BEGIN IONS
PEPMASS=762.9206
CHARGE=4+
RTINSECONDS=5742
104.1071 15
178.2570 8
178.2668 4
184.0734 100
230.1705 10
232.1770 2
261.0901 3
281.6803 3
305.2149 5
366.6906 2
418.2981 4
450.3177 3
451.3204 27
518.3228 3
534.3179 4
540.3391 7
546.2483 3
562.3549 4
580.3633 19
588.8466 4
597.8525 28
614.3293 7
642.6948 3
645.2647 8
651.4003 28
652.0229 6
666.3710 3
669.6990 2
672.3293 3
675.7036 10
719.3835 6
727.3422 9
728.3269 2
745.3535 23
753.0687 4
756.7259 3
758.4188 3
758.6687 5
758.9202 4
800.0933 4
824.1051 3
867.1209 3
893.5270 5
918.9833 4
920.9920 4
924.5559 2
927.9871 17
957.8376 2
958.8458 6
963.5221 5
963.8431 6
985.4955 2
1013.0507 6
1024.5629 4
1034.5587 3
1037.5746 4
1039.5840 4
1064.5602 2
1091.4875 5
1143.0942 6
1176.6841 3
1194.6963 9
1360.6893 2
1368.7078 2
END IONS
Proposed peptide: none found
Observed mass: 3047.653 Da

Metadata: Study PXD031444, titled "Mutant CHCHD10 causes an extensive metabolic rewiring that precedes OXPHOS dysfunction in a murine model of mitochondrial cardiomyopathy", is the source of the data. Origin (species): Mus musculus. Recorded for this sample: material: heart. The peptides come from proteins digested with trypsin. Spectra were recorded on Orbitrap Fusion Lumos using HCD fragmentation.